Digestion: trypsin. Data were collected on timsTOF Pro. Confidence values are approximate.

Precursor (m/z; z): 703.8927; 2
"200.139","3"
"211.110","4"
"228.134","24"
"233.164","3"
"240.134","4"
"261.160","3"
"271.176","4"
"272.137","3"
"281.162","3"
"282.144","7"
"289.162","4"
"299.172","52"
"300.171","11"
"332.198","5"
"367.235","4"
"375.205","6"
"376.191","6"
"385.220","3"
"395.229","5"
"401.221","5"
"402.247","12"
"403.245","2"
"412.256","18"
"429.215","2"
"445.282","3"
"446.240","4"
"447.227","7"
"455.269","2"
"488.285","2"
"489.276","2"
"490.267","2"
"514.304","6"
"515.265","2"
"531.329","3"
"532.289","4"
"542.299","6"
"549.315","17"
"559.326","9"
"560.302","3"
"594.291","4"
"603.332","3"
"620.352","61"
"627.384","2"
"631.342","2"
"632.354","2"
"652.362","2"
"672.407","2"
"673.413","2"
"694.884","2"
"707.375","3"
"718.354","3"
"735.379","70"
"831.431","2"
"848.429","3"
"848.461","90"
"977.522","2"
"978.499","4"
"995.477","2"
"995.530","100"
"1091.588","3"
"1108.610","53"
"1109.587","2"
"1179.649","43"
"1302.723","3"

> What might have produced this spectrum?
NLALFLDAFLNR
Confidence: very strong

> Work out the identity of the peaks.
200.14 (a2), 211.11 (b2-NH3), 228.13 (b2), 233.16 (int. LF-CO), 261.16 (int. LF), 271.18 (a3), 272.14 (y2-NH3), 281.16 (b3-H2O), 282.14 (b3-NH3), 289.16 (y2), 299.17 (b3), 332.20 (int. ALF), 375.21 (int. FLN), 385.22 (y3-NH3), 395.23 (b4-NH3), 402.25 (y3), 412.26 (b4), 445.28 (int. LALF), 446.24 (int. AFLN), 447.23 (int. FLDA), 531.33 (a5), 532.29 (y4-NH3), 542.30 (b5-NH3), 549.32 (y4), 559.33 (b5), 620.35 (y5), 672.41 (b6), 694.88 (precursor-H2O²⁺), 718.35 (y6-NH3), 735.38 (y6), 831.43 (y7-NH3), 848.46 (y7), 977.52 (y8-H2O), 978.50 (y8-NH3), 995.53 (y8), 1091.59 (y9-NH3), 1108.61 (y9), 1179.65 (y10)

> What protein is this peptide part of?
Uncharacterized protein (EDS130_LOCUS188, A0A813MEB9, Adineta ricciae), residues 225 to 236 (other genes whose proteins hold it: 5).